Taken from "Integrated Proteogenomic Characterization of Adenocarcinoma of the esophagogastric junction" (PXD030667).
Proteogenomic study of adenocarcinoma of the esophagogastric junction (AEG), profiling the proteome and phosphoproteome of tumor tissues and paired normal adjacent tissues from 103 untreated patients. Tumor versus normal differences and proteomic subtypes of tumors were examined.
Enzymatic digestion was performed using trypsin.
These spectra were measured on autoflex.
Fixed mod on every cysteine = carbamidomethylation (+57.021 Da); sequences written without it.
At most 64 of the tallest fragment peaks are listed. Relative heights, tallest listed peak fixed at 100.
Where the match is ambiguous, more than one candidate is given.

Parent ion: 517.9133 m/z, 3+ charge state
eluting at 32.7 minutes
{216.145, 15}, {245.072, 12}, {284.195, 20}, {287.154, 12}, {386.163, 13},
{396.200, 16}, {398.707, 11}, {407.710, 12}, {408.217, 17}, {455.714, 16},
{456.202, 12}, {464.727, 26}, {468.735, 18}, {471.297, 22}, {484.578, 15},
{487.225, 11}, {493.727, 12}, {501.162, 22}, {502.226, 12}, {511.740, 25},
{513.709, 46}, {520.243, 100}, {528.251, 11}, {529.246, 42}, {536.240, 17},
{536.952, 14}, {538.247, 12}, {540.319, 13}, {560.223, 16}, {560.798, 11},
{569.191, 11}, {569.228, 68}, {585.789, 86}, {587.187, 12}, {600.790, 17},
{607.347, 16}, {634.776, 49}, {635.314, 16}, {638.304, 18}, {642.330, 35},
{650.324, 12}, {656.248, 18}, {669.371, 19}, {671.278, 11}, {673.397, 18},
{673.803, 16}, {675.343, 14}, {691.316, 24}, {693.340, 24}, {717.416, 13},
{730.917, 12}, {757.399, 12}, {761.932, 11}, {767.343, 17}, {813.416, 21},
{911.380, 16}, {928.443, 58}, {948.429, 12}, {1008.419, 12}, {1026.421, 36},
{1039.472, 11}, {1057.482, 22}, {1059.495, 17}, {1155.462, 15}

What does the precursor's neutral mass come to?
Evaluating 3 × (m/z − 1.00728) gives 1550.718 Da.

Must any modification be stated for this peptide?
Yes (phosphorylation on S10).

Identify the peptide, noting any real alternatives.
1) GILLEDGSES(+79.97)PAKR (99%)

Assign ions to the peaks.
585.789 y11-H3PO4++ | 569.228 y10-H2O++ | 928.443 y9-H3PO4 | 634.776 y11++ | 513.709 y9++ | 529.246 y10-H3PO4++ | 1026.421 y9 | 642.330 y12-H3PO4++ | 464.727 y9-H3PO4++ | 691.316 y12++ | 1057.482 y10-H3PO4 | 471.297 y4 | 813.416 y8-H3PO4 | 284.195 b3 | 669.371 y6-H3PO4 | 638.304 y5 | 767.343 y6 | 1155.462 y10 | 540.319 y5-H3PO4 | 456.202 y8++ | 1008.419 y9-H2O

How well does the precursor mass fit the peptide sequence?
Expected m/z 517.9187; deviation -10.4 ppm.

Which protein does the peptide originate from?
Retinoblastoma-like protein 2 (RBL2, Q08999), residues 1103 to 1116.

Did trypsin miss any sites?
Missed cleavage count: 1; located after K13.